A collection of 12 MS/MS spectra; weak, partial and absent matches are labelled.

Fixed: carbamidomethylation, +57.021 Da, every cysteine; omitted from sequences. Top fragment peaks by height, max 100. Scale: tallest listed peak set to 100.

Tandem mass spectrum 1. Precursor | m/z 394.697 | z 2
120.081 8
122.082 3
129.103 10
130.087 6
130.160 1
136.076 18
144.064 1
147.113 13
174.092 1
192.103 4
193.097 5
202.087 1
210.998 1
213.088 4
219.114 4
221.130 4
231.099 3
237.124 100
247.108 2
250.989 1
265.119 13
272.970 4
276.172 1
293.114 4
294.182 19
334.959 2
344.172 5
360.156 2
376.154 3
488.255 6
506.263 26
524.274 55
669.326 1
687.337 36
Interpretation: TYETFK
Probability: 90%
Matched intensity: 89% | Protein's organism: Homo sapiens
Identified fragments:
ion	m/z
imm. F	120.081
y1-H2O	129.103
y1-NH3	130.087
imm. Y	136.076
y1	147.113
int. ET-H2O	213.088
int. ET	231.099
a2	237.124
b2-H2O	247.108
b2	265.119
y2-H2O	276.172
int. YE	293.114
y2	294.182
y5++	344.172
b3-H2O	376.154
y4-H2O	506.263
y4	524.274
y5-H2O	669.326
y5	687.337

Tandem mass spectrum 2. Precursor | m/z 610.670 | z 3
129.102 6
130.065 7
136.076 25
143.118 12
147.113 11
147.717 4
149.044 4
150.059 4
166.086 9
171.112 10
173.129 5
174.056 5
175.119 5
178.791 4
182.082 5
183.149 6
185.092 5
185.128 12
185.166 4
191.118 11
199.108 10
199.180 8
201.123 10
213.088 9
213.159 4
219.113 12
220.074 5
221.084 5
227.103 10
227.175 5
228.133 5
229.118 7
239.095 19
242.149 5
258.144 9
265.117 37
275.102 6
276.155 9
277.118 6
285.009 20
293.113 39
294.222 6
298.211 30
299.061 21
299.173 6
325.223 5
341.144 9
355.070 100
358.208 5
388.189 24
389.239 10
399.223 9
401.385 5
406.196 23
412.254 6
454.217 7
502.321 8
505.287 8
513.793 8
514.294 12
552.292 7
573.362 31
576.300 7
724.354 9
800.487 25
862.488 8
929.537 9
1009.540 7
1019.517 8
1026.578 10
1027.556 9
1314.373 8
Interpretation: EYLIGLDPENLALLEK
Probability: 99%
Matched intensity: 44% | Protein's organism: Homo sapiens
Identified fragments:
ion	m/z
y1-H2O	129.102
imm. Y	136.076
y1	147.113
y2-H2O	258.144
a2	265.117
b2-H2O	275.102
y2	276.155
b2	293.113
int. LAL	298.211
int. NLA	299.173
int. PEN	341.144
b3-H2O	388.189
y3	389.239
int. IGLD	399.223
b3	406.196
int. NLAL	412.254
y4	502.321
y9-NH3++	505.287
y9++	513.793
y5	573.362
b5	576.300
y7	800.487
y8	929.537
y9-NH3	1009.540
y9	1026.578

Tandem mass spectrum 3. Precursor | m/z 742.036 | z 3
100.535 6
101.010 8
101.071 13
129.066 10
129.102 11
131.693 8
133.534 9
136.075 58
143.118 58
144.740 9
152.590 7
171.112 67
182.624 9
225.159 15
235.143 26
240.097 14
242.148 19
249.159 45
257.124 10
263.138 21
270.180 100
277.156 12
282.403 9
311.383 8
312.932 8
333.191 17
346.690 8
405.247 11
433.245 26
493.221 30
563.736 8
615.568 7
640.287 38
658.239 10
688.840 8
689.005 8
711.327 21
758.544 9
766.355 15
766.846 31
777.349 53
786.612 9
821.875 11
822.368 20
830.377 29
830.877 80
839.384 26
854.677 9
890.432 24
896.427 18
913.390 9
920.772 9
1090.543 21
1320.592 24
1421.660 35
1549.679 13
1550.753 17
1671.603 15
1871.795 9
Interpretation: GLVYIQQTDDSLIHFCWK selected as M+1
Probability: 90%
Matched intensity: 70% | Protein's organism: Homo sapiens
Identified fragments:
ion	m/z
imm. Q	101.071
y1-H2O	129.102
imm. Y	136.075
a2	143.118
b2	171.112
int. VY-CO	235.143
int. IQ	242.148
int. QQ	257.124
int. VY	263.138
b3	270.180
y2	333.191
a4	405.247
b4	433.245
y3	493.221
y4	640.287
y11++	711.327
y12-H2O++	766.355
y12-NH3++	766.846
y5	777.349
y13-H2O++	830.377
y13-NH3++	830.877
y13++	839.384
y6	890.432
y8	1090.543
y10	1320.592
y11	1421.660

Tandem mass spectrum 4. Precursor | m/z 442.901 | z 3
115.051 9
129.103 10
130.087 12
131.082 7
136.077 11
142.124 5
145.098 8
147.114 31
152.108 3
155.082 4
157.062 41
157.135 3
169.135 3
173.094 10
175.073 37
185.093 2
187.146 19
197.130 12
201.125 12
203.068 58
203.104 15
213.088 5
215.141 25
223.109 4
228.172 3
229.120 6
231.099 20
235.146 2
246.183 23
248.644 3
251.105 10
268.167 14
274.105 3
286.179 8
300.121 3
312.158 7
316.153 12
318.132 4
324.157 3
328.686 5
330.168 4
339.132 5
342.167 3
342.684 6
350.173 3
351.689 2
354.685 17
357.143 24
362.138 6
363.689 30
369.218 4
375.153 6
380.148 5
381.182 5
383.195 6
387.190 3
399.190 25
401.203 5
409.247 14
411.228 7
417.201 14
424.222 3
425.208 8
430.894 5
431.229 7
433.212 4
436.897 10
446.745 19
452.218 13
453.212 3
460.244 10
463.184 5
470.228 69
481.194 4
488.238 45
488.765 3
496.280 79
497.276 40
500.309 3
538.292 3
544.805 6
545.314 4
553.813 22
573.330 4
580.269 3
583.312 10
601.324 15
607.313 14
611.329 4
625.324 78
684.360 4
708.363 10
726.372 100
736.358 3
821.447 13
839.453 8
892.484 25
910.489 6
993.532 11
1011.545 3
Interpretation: SDLTALTESYVK
Probability: 99%
Matched intensity: 80% | Protein's organism: Homo sapiens
Identified fragments:
ion	m/z
y1-H2O	129.103
y1-NH3	130.087
imm. Y	136.077
int. TA-CO	145.098
y1	147.114
int. TA-H2O	155.082
int. TA	173.094
a2	175.073
int. LT-CO	187.146
int. LT-H2O	197.130
int. DL-CO	201.125
b2	203.068
int. TE-CO	203.104
int. TE-H2O	213.088
int. LT	215.141
int. SY-CO	223.109
y2-H2O	228.172
int. DL	229.120
int. TE	231.099
y2	246.183
y4++	248.644
int. SY	251.105
int. LTA-H2O	268.167
int. LTA	286.179
int. TES-H2O	300.121
int. DLT-H2O	312.158
b3	316.153
int. TES	318.132
int. DLT	330.168
int. SYV	350.173
y6-H2O++	354.685
int. ESY-H2O	362.138
y6++	363.689
int. ESY	380.148
b4-H2O	399.190
int. DLTA	401.203
y3	409.247
y7-H2O++	411.228
b4	417.201
parent-H2O+++	436.897
y8-H2O++	446.745
a5	460.244
b5-H2O	470.228
int. TESY	481.194
b5	488.238
y4	496.280
y10-H2O++	553.813
a6	573.330
b6-H2O	583.312
b6	601.324
y5-H2O	607.313
y11-H2O++	611.329
y5	625.324
b7-H2O	684.360
y6-H2O	708.363
y6	726.372
y7-H2O	821.447
y7	839.453
y8-H2O	892.484
y8	910.489
y9-H2O	993.532
y9	1011.545

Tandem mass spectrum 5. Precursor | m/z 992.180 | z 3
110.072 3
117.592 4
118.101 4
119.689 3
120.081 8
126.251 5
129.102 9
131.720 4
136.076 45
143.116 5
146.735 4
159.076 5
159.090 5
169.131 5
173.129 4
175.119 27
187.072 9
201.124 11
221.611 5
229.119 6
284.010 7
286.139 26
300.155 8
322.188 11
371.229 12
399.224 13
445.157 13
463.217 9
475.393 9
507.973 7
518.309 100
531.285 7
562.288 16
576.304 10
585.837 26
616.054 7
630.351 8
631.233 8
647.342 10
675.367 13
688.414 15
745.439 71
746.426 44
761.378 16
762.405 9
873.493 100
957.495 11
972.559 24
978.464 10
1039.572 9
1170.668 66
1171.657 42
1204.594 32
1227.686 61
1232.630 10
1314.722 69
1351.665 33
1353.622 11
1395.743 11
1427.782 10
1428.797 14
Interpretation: VADIYLASQYTSYAISGPTVQGGLPVFR selected as M+1
Probability: 55%
Lower-ranked matches: VADIYLASQ[Deamidated]YTSYAISGPTVQGGLPVFR (35%)
A deamidated peptide is hard to tell from a heavier isotope of the unmodified one.
Protein's organism: Homo sapiens
Identified fragments, assuming the first:
ion	m/z
imm. F	120.081
imm. Y	136.076
a2	143.116
int. AS	159.076
int. IS-CO	173.129
y1	175.119
int. AD	187.072
int. IS	201.124
int. DI	229.119
b3	286.139
int. ADI	300.155
y2	322.188
a4	371.229
b4	399.224
int. ADIY	463.217
y4	518.309
b5	562.288
y11++	585.837
b6	675.367
y6	688.414
y7	745.439
y8	873.493
y9	972.559
y11	1170.668
y12	1227.686
y13	1314.722

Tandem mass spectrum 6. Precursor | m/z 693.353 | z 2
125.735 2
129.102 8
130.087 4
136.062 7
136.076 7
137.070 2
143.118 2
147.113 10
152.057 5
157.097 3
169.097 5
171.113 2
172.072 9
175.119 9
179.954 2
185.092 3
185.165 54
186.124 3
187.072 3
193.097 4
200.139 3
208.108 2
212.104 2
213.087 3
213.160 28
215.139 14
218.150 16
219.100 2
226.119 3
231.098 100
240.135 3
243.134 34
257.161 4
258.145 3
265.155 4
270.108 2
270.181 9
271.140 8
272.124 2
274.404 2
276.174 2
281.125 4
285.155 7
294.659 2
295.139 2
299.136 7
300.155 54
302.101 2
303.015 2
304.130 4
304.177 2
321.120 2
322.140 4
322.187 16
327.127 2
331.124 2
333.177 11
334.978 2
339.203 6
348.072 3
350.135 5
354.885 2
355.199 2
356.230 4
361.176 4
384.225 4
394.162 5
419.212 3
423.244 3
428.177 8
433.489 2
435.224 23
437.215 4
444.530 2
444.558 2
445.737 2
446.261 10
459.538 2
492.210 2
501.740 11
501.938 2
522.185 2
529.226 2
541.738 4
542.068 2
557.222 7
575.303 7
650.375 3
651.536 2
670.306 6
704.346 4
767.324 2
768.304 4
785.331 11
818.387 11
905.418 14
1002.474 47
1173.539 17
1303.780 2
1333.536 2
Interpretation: VLGNPSNEELN[Deamidated]AK
Probability: 99%
Matched intensity: 48% | Protein's organism: Homo sapiens
Identified fragments:
ion	m/z
y1-H2O	129.102
y1-NH3	130.087
y1	147.113
a2	185.165
y2-H2O	200.139
b2	213.160
y2	218.150
b3	270.181
int. NPS-H2O	281.125
int. LGN	285.155
int. NPS	299.136
int. LN[Deamidated]A	300.155
int. SNE	331.124
y3	333.177
a4	356.230
b4	384.225
int. PSNE	428.177
y4	446.261
y9++	501.740
int. PSNEE	557.222
y5	575.303
int. PSNEEL	670.306
y6	704.346
y7	818.387
y8	905.418
y9	1002.474
y11	1173.539

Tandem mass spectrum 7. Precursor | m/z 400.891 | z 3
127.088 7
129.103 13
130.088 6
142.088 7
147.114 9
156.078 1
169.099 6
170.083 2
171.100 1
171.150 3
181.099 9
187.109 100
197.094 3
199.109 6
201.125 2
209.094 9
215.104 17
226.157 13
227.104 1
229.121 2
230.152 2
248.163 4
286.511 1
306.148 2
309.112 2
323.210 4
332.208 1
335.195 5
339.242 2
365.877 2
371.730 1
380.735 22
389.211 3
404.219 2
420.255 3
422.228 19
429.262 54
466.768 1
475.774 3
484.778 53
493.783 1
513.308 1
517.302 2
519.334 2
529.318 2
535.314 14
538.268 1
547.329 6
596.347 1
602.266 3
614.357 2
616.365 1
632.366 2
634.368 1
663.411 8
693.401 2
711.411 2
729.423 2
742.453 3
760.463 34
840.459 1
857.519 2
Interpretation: DVEPPKISSTK
Probability: 99%
Matched intensity: 85% | Protein's organism: Homo sapiens
Identified fragments:
ion	m/z
y1-H2O	129.103
y1-NH3	130.088
y1	147.114
a2	187.109
b2-H2O	197.094
int. EP-CO	199.109
int. IS	201.125
int. EP-H2O	209.094
b2	215.104
int. PK	226.157
int. EP	227.104
int. VE	229.121
y2-H2O	230.152
y2	248.163
y8+++	286.511
int. PPK	323.210
y6++	332.208
y3	335.195
int. PKI	339.242
y7-H2O++	371.730
y7++	380.735
y4-H2O	404.219
y8-H2O++	420.255
y4	422.228
y8++	429.262
y9-H2O++	484.778
y9++	493.783
int. PKISS	513.308
y5-H2O	517.302
y5	535.314
int. PKISST	614.357
y6	663.411
y7-H2O	742.453
y7	760.463
y8	857.519

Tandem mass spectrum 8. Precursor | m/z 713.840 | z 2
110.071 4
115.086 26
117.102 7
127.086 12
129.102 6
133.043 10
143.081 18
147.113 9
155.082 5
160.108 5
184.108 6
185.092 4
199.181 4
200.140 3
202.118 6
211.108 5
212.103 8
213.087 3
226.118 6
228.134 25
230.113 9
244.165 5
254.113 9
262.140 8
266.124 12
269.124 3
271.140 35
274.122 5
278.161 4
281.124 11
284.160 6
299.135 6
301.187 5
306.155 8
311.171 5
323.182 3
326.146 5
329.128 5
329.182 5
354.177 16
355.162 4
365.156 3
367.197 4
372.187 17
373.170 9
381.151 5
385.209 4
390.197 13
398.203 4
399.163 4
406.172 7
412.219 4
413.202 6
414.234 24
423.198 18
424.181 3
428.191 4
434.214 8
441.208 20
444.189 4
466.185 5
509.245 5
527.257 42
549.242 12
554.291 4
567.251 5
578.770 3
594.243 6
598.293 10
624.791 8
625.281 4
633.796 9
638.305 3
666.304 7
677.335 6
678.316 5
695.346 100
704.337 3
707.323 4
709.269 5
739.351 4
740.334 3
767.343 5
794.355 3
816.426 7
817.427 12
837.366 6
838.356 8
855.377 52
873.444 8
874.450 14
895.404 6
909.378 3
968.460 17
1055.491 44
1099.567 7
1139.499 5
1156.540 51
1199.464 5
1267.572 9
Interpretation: [Carbamyl]-VQTSLCPAHQDK
Probability: 99%
Matched intensity: 65% | Protein's organism: Homo sapiens
Identified fragments:
ion	m/z
imm. H	110.071
a1	115.086
y1-H2O	129.102
imm. C(cam)	133.043
b1	143.081
y1	147.113
int. QT-CO	202.118
int. QT-H2O	212.103
int. QT	230.113
b2-NH3	254.113
y2	262.140
int. HQ	266.124
b2	271.140
int. LC	274.122
int. PAH	306.155
int. CPA	329.128
b3-H2O	354.177
b3-NH3	355.162
b3	372.187
y3-NH3	373.170
int. HQD	381.151
y3	390.197
y7++	428.191
int. PAHQ	434.214
b4-H2O	441.208
int. CPAH	466.185
y4-H2O	509.245
y4	527.257
int. PAHQD	549.242
b5-H2O	554.291
y10++	578.770
y5	598.293
y11-H2O++	633.796
y6-H2O	677.335
y6-NH3	678.316
y6	695.346
y7-H2O	837.366
y7-NH3	838.356
y7	855.377
y8	968.460
y9	1055.491
y10	1156.540
y11-NH3	1267.572

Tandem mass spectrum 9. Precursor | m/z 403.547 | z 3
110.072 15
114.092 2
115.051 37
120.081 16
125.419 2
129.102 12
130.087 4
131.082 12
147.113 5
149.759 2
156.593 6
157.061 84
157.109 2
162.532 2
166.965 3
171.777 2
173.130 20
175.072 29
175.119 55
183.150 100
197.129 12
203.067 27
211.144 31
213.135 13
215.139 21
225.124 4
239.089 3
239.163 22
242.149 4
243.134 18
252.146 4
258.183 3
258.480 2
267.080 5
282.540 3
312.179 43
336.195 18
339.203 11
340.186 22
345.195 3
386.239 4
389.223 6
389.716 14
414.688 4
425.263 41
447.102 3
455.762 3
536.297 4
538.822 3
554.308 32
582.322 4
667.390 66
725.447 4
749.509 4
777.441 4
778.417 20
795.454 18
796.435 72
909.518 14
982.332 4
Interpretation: SDPIQ[Deamidated]LEIHR
Probability: 99%
Matched intensity: 66%
Identified fragments:
ion	m/z
imm. H	110.072
y2++	156.593
y1-H2O	157.109
a2	175.072
y1	175.119
int. PI-CO	183.150
b2	203.067
int. PI	211.144
y3++	213.135
int. IQ[Deamidated]-CO	215.139
int. IQ[Deamidated]	243.134
y2	312.179
y8+++	336.195
int. PIQ[Deamidated]	340.186
y6-H2O++	389.716
y3	425.263
y4-H2O	536.297
y4	554.308
y5	667.390
y6-H2O	778.417
y6	796.435
y7	909.518

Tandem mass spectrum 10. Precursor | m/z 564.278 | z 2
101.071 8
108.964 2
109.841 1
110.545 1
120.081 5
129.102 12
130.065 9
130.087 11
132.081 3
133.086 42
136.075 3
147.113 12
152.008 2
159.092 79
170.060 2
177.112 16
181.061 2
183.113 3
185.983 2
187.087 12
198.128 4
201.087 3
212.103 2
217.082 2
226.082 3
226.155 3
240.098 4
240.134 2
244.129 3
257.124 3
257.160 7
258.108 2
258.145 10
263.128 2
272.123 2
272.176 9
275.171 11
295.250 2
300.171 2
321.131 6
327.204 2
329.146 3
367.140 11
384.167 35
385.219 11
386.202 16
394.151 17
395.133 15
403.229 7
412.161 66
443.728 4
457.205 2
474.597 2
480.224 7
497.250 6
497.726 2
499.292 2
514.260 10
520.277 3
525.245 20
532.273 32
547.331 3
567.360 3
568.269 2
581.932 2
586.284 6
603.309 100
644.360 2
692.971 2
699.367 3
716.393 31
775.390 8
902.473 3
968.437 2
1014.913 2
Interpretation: [Gln->pyro-Glu]-QNWLAEQQK
Probability: 99%
Matched intensity: 75% | Protein's organism: Homo sapiens
Identified fragments:
ion	m/z
imm. Q	101.071
y1-H2O	129.102
y1-NH3	130.087
y1	147.113
imm. W	159.092
int. AE	201.087
b2	226.082
int. EQ-H2O	240.098
int. QQ	257.124
y2-H2O	257.160
int. EQ	258.108
y2-NH3	258.145
int. WL-CO	272.176
y2	275.171
int. WL	300.171
int. AEQ	329.146
a3	384.167
y3-H2O	385.219
y3-NH3	386.202
b3-H2O	394.151
b3-NH3	395.133
y3	403.229
b3	412.161
int. AEQQ	457.205
a4	497.250
y4-H2O	514.260
b4	525.245
y4	532.273
y5-NH3	586.284
y5	603.309
y6-NH3	699.367
y6	716.393
y7	902.473

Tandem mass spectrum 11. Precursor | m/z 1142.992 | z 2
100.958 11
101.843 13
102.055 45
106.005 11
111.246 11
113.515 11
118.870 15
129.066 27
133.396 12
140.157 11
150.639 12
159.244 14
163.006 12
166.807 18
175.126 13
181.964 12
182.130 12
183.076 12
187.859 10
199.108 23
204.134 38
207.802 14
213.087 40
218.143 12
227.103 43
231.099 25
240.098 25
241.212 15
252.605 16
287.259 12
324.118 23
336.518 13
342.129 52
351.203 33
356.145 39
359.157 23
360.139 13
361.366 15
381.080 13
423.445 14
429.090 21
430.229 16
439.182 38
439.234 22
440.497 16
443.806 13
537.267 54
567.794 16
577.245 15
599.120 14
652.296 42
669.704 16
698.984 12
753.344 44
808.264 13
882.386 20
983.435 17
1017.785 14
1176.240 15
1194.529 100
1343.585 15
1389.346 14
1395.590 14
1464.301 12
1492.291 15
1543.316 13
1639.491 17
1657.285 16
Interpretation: ETEQPEETFPNTETN[Deamidated]GEFGK
Probability: 99%
Matched intensity: 41% | Protein's organism: Homo sapiens
Identified fragments:
ion	m/z
a1	102.055
y2	204.134
b2-H2O	213.087
b2	231.099
b3-H2O	342.129
y3	351.203
int. PEE	356.145
int. TEQ	359.157
b3	360.139
y5	537.267
y6	652.296
y7	753.344
y8	882.386
y9	983.435
y11	1194.529

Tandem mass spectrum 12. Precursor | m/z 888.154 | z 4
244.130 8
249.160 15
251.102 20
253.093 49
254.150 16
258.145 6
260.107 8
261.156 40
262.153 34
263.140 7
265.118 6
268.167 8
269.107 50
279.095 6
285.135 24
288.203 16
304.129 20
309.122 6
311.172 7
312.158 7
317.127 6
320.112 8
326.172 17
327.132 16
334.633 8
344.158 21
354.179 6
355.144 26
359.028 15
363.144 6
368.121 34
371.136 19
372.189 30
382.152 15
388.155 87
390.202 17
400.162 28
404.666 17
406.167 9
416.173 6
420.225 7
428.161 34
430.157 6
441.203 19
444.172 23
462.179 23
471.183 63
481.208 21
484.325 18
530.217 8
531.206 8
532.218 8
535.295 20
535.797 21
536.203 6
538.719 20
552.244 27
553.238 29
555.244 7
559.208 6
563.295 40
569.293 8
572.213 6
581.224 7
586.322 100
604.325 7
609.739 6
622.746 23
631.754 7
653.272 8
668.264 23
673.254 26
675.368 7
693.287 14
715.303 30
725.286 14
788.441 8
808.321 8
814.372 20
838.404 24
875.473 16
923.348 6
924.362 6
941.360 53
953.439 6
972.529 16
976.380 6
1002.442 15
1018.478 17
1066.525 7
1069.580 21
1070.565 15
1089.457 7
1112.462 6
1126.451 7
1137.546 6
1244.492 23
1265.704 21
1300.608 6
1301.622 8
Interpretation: HMHFDGTDYGTLLSQQMGMVYALDHDPVENK
Probability: 99%
Matched intensity: 55% | Protein's organism: Homo sapiens
Identified fragments:
ion	m/z
y2-NH3	244.130
int. DH	253.093
int. QM	260.107
y2	261.156
int. VY	263.140
b2	269.107
int. HF	285.135
int. DPV	312.158
int. QMG	317.127
int. MGM	320.112
int. PVE	326.172
b5++	334.633
int. SQQ	344.158
b6++	363.144
int. DHD	368.121
y3-H2O	372.189
b3-H2O	388.155
y3	390.202
int. HFD	400.162
b7-H2O++	404.666
b3	406.167
int. DPVE	441.203
b8-H2O++	462.179
b8++	471.183
int. LDHD	481.208
int. MHFD	531.206
b4	553.238
y5-NH3	569.293
b10-H2O++	572.213
b10++	581.224
y5	586.322
b11-H2O++	622.746
b11++	631.754
b5	668.264
b6	725.286
b7-H2O	808.321
y7	838.404
b8-H2O	923.348
b8	941.360
y8	953.439
y9	1066.525
y10	1137.546
b11-H2O	1244.492
y11	1300.608
y11 isotope	1301.622

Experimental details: Sample species: Homo sapiens. The digest was prepared with trypsin. Frag. method: HCD.